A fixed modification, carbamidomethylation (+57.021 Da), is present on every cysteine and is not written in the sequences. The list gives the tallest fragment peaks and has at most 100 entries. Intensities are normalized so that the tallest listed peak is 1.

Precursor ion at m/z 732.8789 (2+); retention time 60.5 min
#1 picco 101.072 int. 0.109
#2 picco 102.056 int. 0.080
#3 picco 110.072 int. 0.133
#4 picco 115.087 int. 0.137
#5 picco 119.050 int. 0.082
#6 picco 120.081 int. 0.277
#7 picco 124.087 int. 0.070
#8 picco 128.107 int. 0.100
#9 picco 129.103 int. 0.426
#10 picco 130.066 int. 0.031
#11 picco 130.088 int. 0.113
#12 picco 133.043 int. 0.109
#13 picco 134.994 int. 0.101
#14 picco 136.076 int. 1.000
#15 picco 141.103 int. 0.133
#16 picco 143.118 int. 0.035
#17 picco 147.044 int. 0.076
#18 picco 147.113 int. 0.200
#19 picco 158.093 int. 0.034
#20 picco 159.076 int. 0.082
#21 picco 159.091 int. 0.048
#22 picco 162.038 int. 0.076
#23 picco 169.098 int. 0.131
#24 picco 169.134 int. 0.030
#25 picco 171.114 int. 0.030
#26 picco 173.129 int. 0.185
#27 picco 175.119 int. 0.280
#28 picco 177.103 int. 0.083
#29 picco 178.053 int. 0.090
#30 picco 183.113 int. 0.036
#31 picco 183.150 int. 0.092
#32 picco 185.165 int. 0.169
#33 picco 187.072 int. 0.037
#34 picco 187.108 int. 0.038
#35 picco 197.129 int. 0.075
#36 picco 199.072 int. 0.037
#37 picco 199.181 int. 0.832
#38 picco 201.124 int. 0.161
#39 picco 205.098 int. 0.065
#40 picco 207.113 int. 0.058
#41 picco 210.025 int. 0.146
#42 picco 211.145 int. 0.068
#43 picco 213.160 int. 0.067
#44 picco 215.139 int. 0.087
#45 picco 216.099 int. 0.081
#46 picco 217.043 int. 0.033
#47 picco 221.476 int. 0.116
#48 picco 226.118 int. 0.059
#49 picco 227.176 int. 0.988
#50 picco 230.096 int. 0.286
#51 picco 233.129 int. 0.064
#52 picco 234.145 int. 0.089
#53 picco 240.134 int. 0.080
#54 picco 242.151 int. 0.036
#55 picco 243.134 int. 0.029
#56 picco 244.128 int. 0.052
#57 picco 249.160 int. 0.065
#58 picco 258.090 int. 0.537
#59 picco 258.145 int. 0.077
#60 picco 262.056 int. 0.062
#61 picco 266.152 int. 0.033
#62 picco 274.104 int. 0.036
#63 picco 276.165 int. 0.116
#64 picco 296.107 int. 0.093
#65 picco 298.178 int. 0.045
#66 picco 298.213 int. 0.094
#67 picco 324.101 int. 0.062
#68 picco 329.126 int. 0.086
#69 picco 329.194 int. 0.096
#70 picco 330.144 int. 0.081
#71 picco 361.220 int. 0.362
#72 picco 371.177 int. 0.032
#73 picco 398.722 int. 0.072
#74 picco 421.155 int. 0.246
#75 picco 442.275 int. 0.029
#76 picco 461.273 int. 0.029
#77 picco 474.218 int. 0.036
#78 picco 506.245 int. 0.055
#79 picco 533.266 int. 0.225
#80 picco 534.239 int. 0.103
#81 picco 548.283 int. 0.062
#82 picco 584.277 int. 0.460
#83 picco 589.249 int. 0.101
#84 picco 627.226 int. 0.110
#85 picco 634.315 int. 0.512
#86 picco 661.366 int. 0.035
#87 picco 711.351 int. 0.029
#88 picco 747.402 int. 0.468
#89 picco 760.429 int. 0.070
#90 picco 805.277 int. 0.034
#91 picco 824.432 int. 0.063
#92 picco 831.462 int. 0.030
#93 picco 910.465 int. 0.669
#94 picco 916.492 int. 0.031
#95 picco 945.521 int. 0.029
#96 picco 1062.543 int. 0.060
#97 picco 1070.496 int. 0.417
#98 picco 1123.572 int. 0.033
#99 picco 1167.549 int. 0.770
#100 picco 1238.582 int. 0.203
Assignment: LLAPCYLTGDSVR [confident]
Modified residues: only the fixed ones
Formula: C64H105N17O20S
Monoisotopic mass: 1463.7443 Da
Precursor mass error: -0.7 ppm
Share of listed intensity explained: 63%
From protein: Transcription elongation factor A protein 3 (TCEA3, O75764)
Protein positions: 176-188
Protein's organism: Homo sapiens
Observed mass: 1463.743 Da
Order not shown by the fragments: G9-D10, S11-V12
Assignments: 175.12 (y1), 361.22 (y3), 533.27 (y5), 634.32 (y6), 747.40 (y7), 910.47 (y8), 1070.50 (y9), 1167.55 (y10), 584.28 (y10++), 1238.58 (y11), 227.18 (b2), 298.21 (b3), 158.09 (y1-NH3), 199.18 (a2), 141.10 (internal AP-CO), 159.08 (internal TG), 169.10 (internal AP), 187.11 (internal SV), 197.13 (internal LT-H2O), 215.14 (internal LT), 230.10 (internal PC-CO), 258.09 (internal PC), 274.10 (internal TGD), 296.11 (internal CY-CO), 324.10 (internal CY), 329.13 (internal APC), 421.16 (internal PCY), 534.24 (internal PCYL), 133.04 (C(cam) immonium), 136.08 (Y immonium)

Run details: In terms of species, the sample is from Homo sapiens. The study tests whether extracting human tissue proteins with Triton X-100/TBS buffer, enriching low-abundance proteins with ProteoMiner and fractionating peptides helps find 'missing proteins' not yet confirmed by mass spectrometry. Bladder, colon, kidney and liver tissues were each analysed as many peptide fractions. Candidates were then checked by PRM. Fragment ions were generated by HCD.